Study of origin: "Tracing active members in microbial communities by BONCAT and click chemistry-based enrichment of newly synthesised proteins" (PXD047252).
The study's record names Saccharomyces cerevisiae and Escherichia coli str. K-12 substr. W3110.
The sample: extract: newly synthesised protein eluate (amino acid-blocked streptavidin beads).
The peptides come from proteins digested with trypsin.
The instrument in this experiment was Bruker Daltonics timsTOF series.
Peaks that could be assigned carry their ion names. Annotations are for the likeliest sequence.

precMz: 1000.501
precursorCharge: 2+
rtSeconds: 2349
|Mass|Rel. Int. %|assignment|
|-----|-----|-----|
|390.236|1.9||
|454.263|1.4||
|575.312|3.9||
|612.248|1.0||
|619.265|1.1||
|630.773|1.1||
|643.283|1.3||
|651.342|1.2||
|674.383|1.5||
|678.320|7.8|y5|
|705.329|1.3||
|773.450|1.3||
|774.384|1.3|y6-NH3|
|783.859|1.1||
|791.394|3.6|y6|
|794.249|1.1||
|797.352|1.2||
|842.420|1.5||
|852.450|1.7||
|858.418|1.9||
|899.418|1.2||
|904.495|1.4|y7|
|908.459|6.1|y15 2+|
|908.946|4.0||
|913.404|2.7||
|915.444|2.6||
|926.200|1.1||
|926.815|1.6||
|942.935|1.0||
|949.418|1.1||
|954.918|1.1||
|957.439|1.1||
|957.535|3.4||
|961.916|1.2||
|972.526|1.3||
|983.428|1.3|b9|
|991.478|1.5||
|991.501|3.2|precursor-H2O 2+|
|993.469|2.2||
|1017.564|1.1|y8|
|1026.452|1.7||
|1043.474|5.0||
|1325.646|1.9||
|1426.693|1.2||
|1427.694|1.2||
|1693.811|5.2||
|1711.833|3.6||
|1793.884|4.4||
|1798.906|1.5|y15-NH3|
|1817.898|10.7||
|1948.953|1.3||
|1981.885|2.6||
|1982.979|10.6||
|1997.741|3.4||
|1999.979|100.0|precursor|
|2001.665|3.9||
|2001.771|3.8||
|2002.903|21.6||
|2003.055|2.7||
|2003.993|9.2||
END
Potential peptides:
1) SPHFNDAVDILIPDYQR: 65%
Neutral mass: 1998.987 Da